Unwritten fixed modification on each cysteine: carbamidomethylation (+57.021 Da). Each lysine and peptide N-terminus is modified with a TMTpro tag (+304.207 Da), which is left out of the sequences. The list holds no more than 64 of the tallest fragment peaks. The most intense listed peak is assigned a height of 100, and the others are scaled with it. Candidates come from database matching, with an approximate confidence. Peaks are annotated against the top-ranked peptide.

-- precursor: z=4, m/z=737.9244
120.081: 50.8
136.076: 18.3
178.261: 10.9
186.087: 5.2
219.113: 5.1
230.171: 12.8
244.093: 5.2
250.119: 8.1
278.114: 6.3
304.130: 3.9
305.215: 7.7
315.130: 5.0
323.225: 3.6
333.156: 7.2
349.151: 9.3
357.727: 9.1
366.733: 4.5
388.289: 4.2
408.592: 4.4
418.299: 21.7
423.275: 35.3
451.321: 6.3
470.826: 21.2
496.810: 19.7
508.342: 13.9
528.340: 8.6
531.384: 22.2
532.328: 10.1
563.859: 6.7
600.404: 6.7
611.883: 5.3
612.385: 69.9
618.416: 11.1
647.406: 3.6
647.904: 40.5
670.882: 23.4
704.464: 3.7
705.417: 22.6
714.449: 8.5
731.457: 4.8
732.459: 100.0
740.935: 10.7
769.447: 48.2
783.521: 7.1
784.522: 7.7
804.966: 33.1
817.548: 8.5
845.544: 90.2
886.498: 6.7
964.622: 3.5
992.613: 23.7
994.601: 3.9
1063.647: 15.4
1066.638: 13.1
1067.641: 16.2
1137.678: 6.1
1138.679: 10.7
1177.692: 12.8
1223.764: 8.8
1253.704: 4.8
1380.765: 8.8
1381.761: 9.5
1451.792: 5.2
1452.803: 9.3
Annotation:
451.32: y1 +K
508.34: y2 +G
470.83: y3 2+ +K
528.34: y4 2+ +D
563.86: y5 2+ +A
1223.76: y6 +P
612.39: y6 2+
408.59: y6 3+
647.90: y7 2+ +A
705.42: y8 2+ +D
740.94: y9 2+ +A
769.45: y10 2+ +G
804.97: y11 2+ +A
886.50: y12 2+ +Y
418.30: b1 +L
531.38: b2 +L
618.42: b3 +S
732.46: b4 +N
845.54: b5 +L
992.61: b6 +F
1063.65: b7 +A
1177.69: b8 +N
600.40: b3-H2O
714.45: b4-H2O
1451.79: b11-NH3
704.46: a4
817.55: a5
964.62: a6
186.09: int. AN
219.11: int. FA
244.09: int. GAD
250.12: int. NY-CO
278.11: int. NY
315.13: int. AGAD
333.16: int. FAN
349.15: int. ANY
120.08: imm F
136.08: imm Y
305.22: tag ion
Best match: LLSNLFANYAGADAPADKGK
Probability: 99%
PTMs: only the fixed ones
Theoretical neutral mass: 2947.6589 Da
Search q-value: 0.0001
Protein: Myosin-7 (Myh7, Q91Z83)
Organism: Mus musculus
Residues whose order the peaks leave open: none

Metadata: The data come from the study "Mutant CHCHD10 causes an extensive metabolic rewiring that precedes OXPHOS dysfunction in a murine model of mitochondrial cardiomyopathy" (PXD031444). The sample originates from Mus musculus. Experimental condition: material: heart. Proteolysis: trypsin. The spectra come from Orbitrap Fusion Lumos, and fragmentation was by HCD.